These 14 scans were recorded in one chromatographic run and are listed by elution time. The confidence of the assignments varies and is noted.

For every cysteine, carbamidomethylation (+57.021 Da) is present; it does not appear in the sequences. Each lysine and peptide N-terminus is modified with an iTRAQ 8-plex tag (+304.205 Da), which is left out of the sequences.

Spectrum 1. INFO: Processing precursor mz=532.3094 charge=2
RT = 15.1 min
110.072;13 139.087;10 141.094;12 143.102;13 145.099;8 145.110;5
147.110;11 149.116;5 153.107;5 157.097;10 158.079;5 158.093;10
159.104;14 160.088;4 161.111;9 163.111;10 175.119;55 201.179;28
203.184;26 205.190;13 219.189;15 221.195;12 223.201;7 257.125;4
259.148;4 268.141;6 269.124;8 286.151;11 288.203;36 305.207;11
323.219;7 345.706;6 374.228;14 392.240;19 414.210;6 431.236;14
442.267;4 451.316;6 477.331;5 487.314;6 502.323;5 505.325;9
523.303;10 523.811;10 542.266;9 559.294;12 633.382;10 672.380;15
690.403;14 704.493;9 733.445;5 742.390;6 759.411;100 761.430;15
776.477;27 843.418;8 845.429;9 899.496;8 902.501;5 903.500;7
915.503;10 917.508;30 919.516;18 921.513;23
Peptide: SLQGAQR
Est. probability: 0.98
Intensity explained: 25%
Specificity: one end was not made by the enzyme
Residues whose order the peaks leave open: A5-Q6
Fragment annotation: 175.119 (y1), 392.240 (b1), 672.380 (y6), 690.403 (b4), 431.236 (y4), 559.294 (y5), 286.151 (y2-NH3), 633.382 (b3), 523.303 (p-H2O++), 158.093 (y1-NH3), 505.325 (b2), 542.266 (y5-NH3), 414.210 (y4-NH3), 487.314 (b2-H2O), 477.331 (a2), 257.125 (int QGA)

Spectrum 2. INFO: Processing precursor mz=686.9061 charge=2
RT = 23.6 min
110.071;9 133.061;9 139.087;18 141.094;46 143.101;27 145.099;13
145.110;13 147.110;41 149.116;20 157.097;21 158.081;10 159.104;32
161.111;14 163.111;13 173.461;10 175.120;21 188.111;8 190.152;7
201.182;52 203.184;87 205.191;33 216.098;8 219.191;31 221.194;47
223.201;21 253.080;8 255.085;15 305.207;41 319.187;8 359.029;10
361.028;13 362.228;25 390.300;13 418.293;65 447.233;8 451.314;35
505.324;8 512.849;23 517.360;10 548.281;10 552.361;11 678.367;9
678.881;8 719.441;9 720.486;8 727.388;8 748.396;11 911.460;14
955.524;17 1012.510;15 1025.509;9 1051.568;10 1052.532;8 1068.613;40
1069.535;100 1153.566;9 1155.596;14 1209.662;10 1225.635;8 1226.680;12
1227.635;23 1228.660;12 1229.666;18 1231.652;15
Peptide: LSTNTTK
Est. probability: 0.50
Fragment annotation: 418.293 (b1), 451.314 (y1), 955.524 (y6), 390.300 (a1), 552.361 (y2), 505.324 (b2)

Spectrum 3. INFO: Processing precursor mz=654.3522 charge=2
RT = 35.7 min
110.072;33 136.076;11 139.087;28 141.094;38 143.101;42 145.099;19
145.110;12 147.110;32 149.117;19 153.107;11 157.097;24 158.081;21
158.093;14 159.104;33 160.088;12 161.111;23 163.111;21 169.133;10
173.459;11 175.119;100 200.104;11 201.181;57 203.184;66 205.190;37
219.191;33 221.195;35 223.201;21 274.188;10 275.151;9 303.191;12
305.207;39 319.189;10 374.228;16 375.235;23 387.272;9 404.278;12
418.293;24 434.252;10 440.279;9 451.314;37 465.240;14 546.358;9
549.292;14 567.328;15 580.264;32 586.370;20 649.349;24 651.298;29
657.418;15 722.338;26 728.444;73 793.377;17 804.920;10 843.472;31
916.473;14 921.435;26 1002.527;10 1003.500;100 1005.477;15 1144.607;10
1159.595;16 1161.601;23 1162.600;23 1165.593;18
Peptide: CN(deam)AAAQLVR
Est. probability: 0.99
Intensity explained: 25%
Residues whose order the peaks leave open: none
Fragment annotation: 175.119 (y1), 728.444 (y7), 580.264 (b2), 843.472 (y8), 651.298 (b3), 921.435 (b6), 722.338 (b4), 586.370 (y5), 793.377 (b5), 465.240 (b1), 158.093 (y1-NH3), 274.188 (y2), 387.272 (y3)

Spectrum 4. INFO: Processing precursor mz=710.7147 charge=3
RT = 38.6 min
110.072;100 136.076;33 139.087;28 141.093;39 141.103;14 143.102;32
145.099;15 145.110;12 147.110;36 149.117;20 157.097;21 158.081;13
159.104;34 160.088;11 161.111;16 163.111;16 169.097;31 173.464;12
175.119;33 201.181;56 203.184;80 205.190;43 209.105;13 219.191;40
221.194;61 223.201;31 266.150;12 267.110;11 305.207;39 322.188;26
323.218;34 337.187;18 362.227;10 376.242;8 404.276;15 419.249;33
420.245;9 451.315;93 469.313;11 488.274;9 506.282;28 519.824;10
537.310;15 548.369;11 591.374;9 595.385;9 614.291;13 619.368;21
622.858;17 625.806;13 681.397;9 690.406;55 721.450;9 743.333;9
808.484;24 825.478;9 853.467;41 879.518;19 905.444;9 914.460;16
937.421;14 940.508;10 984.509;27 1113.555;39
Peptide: NSIAYMEHASGNVK isolated at M+1
Est. probability: 0.99
Intensity explained: 35%
Organism: Sus scrofa
Residues whose order the peaks leave open: G11-V13
Fragment annotation: 110.072 (imm(H)), 451.315 (y1), 690.406 (b4), 853.467 (b5), 1113.555 (b7), 136.076 (imm(Y)), 419.249 (b1), 506.282 (b2), 984.509 (b6), 808.484 (y5), 619.368 (b3), 879.518 (y6), 625.806 (b8++), 721.450 (y4), 488.274 (b2-H2O), 825.478 (a5), 591.374 (a3)

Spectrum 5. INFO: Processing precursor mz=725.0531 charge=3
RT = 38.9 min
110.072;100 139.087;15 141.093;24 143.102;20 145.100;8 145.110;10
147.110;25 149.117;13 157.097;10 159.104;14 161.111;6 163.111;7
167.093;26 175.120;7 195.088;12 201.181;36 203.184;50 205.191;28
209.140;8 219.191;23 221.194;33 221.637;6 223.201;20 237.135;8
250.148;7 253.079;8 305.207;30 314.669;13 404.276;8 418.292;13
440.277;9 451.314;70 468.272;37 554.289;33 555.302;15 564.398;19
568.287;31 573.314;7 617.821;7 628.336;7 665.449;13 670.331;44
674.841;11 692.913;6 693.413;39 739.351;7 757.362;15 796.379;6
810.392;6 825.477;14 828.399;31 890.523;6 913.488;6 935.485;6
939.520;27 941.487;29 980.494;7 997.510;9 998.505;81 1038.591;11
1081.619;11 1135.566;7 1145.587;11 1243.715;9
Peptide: YSN(deam)SALGHVNCTIK
Est. probability: 0.99
Intensity explained: 53%
Organism: Sus scrofa
Residues whose order the peaks leave open: none
Fragment annotation: 110.072 (imm(H)), 998.505 (b7), 451.314 (y1), 670.331 (b3), 468.272 (b1), 568.287 (b8++), 828.399 (b5), 941.487 (b6), 939.520 (y5), 167.093 (int GH-CO), 564.398 (y2), 555.302 (b2), 757.362 (b4), 825.477 (y4), 665.449 (y3), 195.088 (int GH), 674.841 (b10++), 1038.591 (y6), 440.277 (a1), 237.135 (int HV), 209.140 (int HV-CO), 617.821 (b9++), 1135.566 (b8), 739.351 (b4-H2O), 980.494 (b7-H2O), 913.488 (a6), 810.392 (b5-H2O), 796.379 (b12-H2O++)

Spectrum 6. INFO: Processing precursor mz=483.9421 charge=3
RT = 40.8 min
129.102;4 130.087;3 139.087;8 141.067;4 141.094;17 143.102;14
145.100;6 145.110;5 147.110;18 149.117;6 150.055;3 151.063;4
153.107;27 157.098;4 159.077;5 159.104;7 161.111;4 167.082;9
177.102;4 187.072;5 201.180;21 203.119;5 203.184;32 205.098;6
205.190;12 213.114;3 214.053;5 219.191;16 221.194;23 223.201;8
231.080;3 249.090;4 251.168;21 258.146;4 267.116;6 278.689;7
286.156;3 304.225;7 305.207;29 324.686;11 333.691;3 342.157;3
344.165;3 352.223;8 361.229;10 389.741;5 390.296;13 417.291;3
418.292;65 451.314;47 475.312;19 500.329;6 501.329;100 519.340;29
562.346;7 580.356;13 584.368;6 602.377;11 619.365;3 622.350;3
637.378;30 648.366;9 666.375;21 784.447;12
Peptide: LTM(ox)FGEK
Est. probability: 0.99
Intensity explained: 47%
Specificity: one end was not made by the enzyme
Residues whose order the peaks leave open: none
Fragment annotation: 501.329 (b2-H2O), 418.292 (b1), 451.314 (y1), 637.378 (y3), 519.340 (b2), 666.375 (b3), 580.356 (y2), 390.296 (a1), 784.447 (y4), 602.377 (b3-CH4SO), 648.366 (b3-H2O), 562.346 (y2-H2O), 205.098 (int FG), 187.072 (int GE), 159.077 (int GE-CO), 249.090 (int TM(ox)), 177.102 (int FG-CO), 619.365 (y3-H2O)

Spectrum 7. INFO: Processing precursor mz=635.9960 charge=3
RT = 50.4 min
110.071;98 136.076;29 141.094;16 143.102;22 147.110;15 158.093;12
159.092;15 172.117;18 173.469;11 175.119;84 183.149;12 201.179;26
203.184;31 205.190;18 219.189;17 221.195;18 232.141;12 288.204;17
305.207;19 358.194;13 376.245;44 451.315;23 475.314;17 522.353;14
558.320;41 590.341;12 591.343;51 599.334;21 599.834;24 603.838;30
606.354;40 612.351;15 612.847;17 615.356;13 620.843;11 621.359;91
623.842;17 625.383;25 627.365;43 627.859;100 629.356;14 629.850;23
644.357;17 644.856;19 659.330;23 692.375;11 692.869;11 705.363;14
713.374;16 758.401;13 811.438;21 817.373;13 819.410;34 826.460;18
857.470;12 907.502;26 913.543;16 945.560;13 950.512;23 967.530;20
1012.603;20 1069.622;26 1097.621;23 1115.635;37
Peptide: GVEDNPMVVPLCNR isolated at M+2
Est. probability: 0.80
Fragment annotation: 175.119 (y1), 591.343 (b3 isotope), 819.410 (b5), 659.330 (y5), 705.363 (b4), 758.401 (y6), 857.470 (y7), 158.093 (y1-NH3), 590.341 (b3)

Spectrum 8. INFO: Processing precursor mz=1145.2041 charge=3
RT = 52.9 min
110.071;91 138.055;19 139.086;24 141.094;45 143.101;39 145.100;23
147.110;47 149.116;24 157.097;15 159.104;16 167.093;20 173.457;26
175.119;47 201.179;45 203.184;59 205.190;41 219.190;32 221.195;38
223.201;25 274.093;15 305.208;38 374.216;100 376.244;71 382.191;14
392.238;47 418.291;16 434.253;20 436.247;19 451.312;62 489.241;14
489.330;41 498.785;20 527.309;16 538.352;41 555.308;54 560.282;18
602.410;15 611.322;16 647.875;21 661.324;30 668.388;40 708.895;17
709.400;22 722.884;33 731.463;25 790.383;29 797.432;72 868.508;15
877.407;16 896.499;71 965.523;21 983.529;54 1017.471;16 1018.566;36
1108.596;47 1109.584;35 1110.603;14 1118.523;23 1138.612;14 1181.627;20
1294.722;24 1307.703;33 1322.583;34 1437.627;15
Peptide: SYIEVSPGLGHM(ox)TQQNGFTGMSETADAQR isolated at M+1
Est. probability: 0.45
Other contenders: SYIEVSPGLGHMTQQNGFTGM(ox)SETADAQR isolated at M+1, probability 0.40; SYIEVSPGLGHMTQQN(deam)GFTGM(ox)SETADAQR, probability 0.10
Organism: Sus scrofa
Fragment annotation (first sequence): 374.216 (y3), 110.071 (imm(H)), 797.432 (b4), 896.499 (b5), 983.529 (b6), 555.308 (b2), 175.119 (y1), 392.238 (b1), 668.388 (b3), 722.884 (b11++), 1307.703 (b10), 661.324 (y6), 790.383 (y7), 965.523 (b6-H2O), 560.282 (y5), 877.407 (y8), 527.309 (a2), 868.508 (a5), 489.241 (y4)

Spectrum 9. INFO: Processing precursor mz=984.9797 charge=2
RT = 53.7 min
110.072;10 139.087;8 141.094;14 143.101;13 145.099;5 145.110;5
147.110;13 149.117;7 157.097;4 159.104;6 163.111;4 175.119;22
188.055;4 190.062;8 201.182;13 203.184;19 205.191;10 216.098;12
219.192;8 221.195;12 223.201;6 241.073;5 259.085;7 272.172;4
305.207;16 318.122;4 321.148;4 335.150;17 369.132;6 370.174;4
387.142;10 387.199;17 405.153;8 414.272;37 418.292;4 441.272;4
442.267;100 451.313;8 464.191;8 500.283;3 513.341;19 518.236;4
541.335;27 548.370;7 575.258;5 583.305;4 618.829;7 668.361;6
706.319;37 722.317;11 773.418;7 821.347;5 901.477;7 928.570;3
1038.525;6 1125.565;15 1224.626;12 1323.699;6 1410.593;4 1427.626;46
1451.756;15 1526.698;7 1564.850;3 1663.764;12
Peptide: HVPGASFFDIEECR isolated at M+1
Est. probability: 0.99
Intensity explained: 48%
Residues whose order the peaks leave open: P3-F8, I10-E11
Fragment annotation: 442.267 (b1), 1427.626 (y12), 414.272 (a1), 706.319 (y5), 541.335 (b2), 175.119 (y1), 513.341 (a2), 335.150 (y2), 216.098 (int GAS), 110.072 (imm(H)), 464.191 (y3), 1526.698 (y13), 821.347 (y6), 318.122 (y2-NH3), 1410.593 (y12-NH3)

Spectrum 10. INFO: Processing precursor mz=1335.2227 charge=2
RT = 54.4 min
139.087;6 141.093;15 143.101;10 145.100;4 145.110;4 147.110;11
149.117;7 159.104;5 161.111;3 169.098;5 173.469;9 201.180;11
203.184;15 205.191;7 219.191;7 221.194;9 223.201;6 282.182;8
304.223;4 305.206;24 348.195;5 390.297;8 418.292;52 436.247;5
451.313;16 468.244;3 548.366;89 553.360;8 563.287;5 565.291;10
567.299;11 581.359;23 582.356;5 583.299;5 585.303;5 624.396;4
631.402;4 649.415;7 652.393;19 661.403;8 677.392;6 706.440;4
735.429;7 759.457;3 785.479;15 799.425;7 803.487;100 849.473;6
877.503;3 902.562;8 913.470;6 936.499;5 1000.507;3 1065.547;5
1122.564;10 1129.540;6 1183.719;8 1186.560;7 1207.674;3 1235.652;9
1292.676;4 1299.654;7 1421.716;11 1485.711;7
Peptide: IYAM(ox)NSEGIGEPALVPGTPK isolated at M+1
Est. probability: 0.99
Intensity explained: 67%
Residues whose order the peaks leave open: G10-E11, P12-L14
Fragment annotation: 803.487 (y5), 548.366 (y2), 418.292 (b1), 581.359 (b2), 652.393 (b3), 451.313 (y1), 785.479 (y5-H2O), 1421.716 (b11-CH4SO), 1122.564 (b8-CH4SO), 1235.652 (b9-CH4SO), 390.297 (a1), 553.360 (a2), 902.562 (y6), 1183.719 (y9), 282.182 (int PAL), 735.429 (b4-CH4SO), 649.415 (y3), 1485.711 (b11), 1186.560 (b8), 1299.654 (b9), 799.425 (b4), 913.470 (b5), 849.473 (b5-CH4SO), 1129.540 (b7), 169.098 (int PA), 936.499 (b6-CH4SO), 1065.547 (b7-CH4SO), 1292.676 (b10-CH4SO), 706.440 (y4), 631.402 (y3-H2O), 624.396 (a3), 1000.507 (b6)

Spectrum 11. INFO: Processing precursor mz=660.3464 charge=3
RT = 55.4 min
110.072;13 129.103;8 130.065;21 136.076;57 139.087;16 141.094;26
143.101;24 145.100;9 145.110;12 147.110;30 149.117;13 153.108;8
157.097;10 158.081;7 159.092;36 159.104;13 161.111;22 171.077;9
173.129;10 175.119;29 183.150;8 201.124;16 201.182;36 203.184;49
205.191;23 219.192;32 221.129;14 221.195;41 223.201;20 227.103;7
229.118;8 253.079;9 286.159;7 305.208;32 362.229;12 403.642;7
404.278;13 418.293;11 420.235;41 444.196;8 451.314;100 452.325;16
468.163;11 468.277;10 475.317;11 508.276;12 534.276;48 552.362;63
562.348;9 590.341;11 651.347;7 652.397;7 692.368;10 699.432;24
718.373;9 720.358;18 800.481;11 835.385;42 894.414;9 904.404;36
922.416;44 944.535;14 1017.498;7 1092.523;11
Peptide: DNWDSLGSTFTK
Est. probability: 0.99
Intensity explained: 39%
Specificity: one end was not made by the enzyme
Residues whose order the peaks leave open: none
Fragment annotation: 451.314 (y1), 552.362 (y2), 534.276 (b2), 922.416 (b5), 835.385 (b4), 420.235 (b1), 159.092 (imm(W)), 904.404 (b5-H2O), 699.432 (y3), 720.358 (b3), 944.535 (y6), 800.481 (y4), 1092.523 (b7), 692.368 (a3), 1017.498 (b6-H2O)

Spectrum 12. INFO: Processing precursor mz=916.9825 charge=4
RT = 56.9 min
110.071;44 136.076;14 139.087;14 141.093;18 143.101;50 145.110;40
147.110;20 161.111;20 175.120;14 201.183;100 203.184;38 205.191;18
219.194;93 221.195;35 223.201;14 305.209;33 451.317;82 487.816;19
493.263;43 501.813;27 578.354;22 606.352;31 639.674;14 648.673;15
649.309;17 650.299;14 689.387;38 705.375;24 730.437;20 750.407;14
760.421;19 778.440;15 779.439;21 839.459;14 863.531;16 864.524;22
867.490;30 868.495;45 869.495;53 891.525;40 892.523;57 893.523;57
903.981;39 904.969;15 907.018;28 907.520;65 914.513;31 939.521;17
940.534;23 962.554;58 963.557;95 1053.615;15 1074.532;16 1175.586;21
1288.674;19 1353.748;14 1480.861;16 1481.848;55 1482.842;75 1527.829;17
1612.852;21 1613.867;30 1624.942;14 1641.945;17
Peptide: KAGHPFMWNEHLGYVLTCPSNLGTGLR isolated at M+1
Est. probability: 0.90
Intensity explained: 17%
Residues whose order the peaks leave open: K1-H4, P5-M7, W8-N9, L12-G13, Y14-V15, P19-L26
Fragment annotation: 110.071 (imm(H)), 903.981 (b10++), 689.387 (b7++), 305.209 (cleaved tag), 914.513 (y9), 501.813 (b4++), 705.375 (b13+++), 1175.586 (y11), 1288.674 (y12), 1074.532 (y10), 648.673 (b11+++), 175.120 (y1), 136.076 (imm(Y)), 839.459 (b9++)

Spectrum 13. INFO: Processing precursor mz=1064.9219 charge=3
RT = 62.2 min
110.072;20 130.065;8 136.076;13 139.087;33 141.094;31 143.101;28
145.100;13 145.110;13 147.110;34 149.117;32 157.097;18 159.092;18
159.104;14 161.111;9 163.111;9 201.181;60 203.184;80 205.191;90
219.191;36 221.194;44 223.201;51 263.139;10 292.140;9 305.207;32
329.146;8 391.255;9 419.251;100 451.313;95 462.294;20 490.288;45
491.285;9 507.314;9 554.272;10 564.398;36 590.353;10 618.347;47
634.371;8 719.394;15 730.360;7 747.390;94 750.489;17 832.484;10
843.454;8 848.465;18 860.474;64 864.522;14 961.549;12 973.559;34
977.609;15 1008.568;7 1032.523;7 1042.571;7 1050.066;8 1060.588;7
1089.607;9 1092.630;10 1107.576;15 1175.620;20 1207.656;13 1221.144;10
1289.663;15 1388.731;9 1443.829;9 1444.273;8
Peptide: NAQEILSDNVYKDDLNWLK isolated at M+2
Est. probability: 0.99
Intensity explained: 52%
Residues whose order the peaks leave open: Y11-K12
Fragment annotation: 419.251 (b1), 451.313 (y1), 747.390 (b4), 860.474 (b5), 618.347 (b3), 490.288 (b2), 564.398 (y2), 973.559 (b6), 462.294 (a2), 1175.620 (b8), 159.092 (imm(W)), 750.489 (y3), 977.609 (y5), 1289.663 (b9), 719.394 (a4), 1107.576 (b14++), 864.522 (y4), 1207.656 (y7), 136.076 (imm(Y)), 1092.630 (y6), 263.139 (int VY), 1221.144 (b16++), 590.353 (a3), 832.484 (a5), 391.255 (a1), 1388.731 (b10), 329.146 (int AQE), 843.454 (b5-NH3), 1050.066 (b13++), 1060.588 (b7), 730.360 (b4-NH3), 1008.568 (y11++), 1042.571 (b7-H2O)

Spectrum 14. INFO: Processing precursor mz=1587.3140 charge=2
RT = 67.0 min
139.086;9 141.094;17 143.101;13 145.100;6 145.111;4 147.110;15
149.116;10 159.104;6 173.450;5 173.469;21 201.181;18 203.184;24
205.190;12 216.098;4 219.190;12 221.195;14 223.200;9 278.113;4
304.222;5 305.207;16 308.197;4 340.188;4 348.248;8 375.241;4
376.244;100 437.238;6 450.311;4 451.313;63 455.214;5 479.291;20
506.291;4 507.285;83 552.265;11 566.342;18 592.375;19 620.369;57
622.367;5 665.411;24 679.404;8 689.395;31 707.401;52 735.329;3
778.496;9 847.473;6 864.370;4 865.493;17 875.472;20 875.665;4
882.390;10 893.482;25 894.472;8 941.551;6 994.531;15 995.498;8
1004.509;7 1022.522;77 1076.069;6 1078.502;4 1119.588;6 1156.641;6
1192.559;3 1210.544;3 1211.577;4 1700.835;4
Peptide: AMLSWEPPLEDGGSEITNYIVDK isolated at M+1
Est. probability: 0.99
Intensity explained: 69%
Residues whose order the peaks leave open: P8-I16, T17-N18
Fragment annotation: 376.244 (b1), 507.285 (b2), 1022.522 (b6), 451.313 (y1), 620.369 (b3), 707.401 (b4), 689.395 (b4-H2O), 893.482 (b5), 665.411 (y3), 875.472 (b5-H2O), 479.291 (a2), 592.375 (a3), 566.342 (y2), 994.531 (a6), 552.265 (int PPLED), 778.496 (y4), 348.248 (a1), 679.404 (a4), 1004.509 (b6-H2O), 437.238 (int EPPL), 1076.069 (y17++), 1119.588 (b7), 1156.641 (y7), 941.551 (y5), 455.214 (int PLED), 308.197 (int PPL), 216.098 (int TN), 278.113 (int NY)

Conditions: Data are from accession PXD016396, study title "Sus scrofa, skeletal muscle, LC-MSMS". Sample from Sus scrofa domesticus. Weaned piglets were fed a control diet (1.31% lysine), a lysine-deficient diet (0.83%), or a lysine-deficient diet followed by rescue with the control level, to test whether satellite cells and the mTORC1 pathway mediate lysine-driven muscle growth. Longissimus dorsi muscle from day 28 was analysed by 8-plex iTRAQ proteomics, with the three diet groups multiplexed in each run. Conditions of this sample: run type: fraction series; strain: Duroc x Landrace x Large White crossbred; material: longissimus dorsi skeletal muscle; multiplexed diets: control (1.31% lysine), lysine deficiency (0.83% lysine), lysine rescue, pooled reference; fraction: 14. The proteins had been digested by trypsin. Setup: Orbitrap Fusion, HCD.